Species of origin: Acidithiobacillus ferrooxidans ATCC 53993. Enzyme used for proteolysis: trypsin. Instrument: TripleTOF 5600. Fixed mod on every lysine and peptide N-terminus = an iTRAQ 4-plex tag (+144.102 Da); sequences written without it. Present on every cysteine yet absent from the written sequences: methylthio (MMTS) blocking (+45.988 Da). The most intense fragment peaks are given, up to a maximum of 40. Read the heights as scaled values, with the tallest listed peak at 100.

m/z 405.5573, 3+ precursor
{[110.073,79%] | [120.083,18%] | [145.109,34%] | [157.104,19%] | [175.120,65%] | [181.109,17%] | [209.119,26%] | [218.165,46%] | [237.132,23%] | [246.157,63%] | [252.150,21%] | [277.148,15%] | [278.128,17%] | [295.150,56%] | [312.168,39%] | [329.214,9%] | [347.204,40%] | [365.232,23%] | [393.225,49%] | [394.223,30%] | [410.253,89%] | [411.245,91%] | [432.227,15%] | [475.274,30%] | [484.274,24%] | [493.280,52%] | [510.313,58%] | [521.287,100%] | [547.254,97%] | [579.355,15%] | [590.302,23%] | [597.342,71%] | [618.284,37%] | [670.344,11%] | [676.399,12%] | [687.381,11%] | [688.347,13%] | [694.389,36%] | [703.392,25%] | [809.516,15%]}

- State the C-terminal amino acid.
  The residue is arginine (R).

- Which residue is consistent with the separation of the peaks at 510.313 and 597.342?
  The gap comes to 87.029. The residue that fits is serine (S), residue mass 87.032.

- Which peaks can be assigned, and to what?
  y1+ +R: 175.12
y3+ +VH: 411.25
y4+ +V: 510.31
y5+ +S: 597.34
y6+ +P: 694.39
b1+ +T: 246.16
b2+ +F: 393.23
b3+ +Q: 521.29
y2-NH3+: 295.15
y3-NH3+: 394.22
y6-H2O+: 676.40
b5-NH3+: 688.35
a1+: 218.17
a2+: 365.23
a3+: 493.28
int. VH: 237.13
imm H: 110.07
imm F: 120.08
intact tag: 145.11

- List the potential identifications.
    TFQPSVVHR (confidence 0.99)

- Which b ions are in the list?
  b1, b2 and b3.

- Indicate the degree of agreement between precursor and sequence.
  With a calculated m/z of 405.5636, the error comes to -15.5 ppm.